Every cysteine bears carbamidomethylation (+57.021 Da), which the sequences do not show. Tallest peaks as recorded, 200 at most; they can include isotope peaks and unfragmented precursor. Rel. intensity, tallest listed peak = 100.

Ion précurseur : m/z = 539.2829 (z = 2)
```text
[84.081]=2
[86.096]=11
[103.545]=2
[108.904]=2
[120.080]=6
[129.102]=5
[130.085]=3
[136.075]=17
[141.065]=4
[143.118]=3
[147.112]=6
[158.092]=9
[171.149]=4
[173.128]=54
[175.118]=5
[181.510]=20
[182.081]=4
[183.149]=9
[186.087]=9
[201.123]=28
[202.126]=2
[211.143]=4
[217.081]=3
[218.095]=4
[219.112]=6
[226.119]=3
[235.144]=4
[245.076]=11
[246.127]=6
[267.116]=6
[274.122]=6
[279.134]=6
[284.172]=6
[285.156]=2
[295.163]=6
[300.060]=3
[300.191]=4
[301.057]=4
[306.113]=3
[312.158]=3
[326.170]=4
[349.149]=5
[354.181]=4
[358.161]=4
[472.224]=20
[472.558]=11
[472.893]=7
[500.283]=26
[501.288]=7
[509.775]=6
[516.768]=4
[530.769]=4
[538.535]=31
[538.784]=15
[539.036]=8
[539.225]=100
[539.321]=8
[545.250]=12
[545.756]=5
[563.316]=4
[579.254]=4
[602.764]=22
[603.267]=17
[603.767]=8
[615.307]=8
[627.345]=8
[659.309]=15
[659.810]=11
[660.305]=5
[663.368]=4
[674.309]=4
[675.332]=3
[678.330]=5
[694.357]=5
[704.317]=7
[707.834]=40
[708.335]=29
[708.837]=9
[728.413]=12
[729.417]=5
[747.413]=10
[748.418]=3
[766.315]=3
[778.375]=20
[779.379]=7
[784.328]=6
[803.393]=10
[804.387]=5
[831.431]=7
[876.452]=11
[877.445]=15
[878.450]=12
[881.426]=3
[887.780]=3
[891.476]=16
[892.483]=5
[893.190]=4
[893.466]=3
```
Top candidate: SLVYDPQQK 99%
Mods: none; Elemental formula: C48H76N12O16; Calculated mass: 1076.5502 Da; Precursor mass error: +0.9 ppm; Backbone bonds with an ion: 7 of 8; Organism: Homo sapiens; Measured neutral mass: 1076.551 Da; Termini: one end was not made by the enzyme; Residues the ladder does not order: S1-L2
Peak annotations: 84.08 immonium K-NH3, 86.10 immonium L/I, 129.10 y1-H2O, 130.09 y1-NH3, 136.08 immonium Y, 147.11 y1, 173.13 a2, 201.12 b2, 202.13 b2 isotope, 300.19 b3, 500.28 y4, 501.29 y4 isotope, 530.77 precursor-NH3^2, 615.31 y5, 675.33 b6, 778.38 y6, 779.38 y6 isotope, 803.39 b7, 877.45 y7, 878.45 y7 isotope

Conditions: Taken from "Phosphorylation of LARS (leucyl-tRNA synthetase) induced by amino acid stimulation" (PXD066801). The sample was sourced from Homo sapiens. Experimental condition: strain: HEK293T; material: cells; genotype: overexpression of FLAG-tagged LARS; extract: anti-FLAG affinity purification, in-gel digest of LARS band. Proteolysis: trypsin. The mass spectrometer was Orbitrap Eclipse.